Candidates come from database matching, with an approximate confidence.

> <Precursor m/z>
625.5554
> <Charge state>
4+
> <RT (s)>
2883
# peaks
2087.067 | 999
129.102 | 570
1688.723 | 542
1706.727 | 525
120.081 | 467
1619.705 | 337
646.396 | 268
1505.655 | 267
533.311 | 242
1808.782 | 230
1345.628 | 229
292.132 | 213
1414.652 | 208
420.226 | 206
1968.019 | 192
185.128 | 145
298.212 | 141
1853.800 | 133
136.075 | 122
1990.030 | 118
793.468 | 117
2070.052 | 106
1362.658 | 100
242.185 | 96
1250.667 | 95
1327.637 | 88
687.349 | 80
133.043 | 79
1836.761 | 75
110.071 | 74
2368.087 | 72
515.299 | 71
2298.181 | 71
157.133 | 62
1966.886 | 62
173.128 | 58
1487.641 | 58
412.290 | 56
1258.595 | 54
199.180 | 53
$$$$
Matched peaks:
- 292.132: y2 +C(+57.02)L
- 420.226: y3 +K
- 533.311: y4 +L
- 646.396: y5 +L
- 793.468: y6 +F
- 412.290: b4
- 687.349: b6 +C(+57.02)D
- 1258.595: b11
- 1345.628: b12 +S
- 1505.655: b13 +C(+57.02)
- 1619.705: b14 +N
- 1706.727: b15 +S
- 1853.800: b16 +F
- 1966.886: b17 +L
- 2368.087: b20 +LKC(+57.02)
- 515.299: y4-H2O
- 1327.637: b12-H2O
- 1487.641: b13-H2O
- 1688.723: b15-H2O
- 1836.761: b16-NH3
- 242.185: int. KL
- 120.081: immonium F
- 133.043: immonium C(cam)
Leading candidate: IGKLC(+57.02)DC(+57.02)PRGTSC(+57.02)NSFLLKC(+57.02)L (confidence 99%)
Modifications: carbamidomethylation on C5, carbamidomethylation on C7, carbamidomethylation on C13 and carbamidomethylation on C20
Calculated monoisotopic mass: 2498.1902 Da
Error: +0.9 ppm
Matched intensity: 56%
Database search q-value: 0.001
From protein: Cocaine- and amphetamine-regulated transcript protein (Cartpt, P56388)
Residues: 109-129
Organism: Mus musculus

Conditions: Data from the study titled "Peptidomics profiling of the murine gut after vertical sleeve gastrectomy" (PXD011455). organism=Mus musculus. Experimental condition: extract: 80% acetonitrile supernatant, HLB solid phase extraction, reduced and alkylated peptides. No protease step here; the peptides were measured undigested. Which instrument? Q Exactive.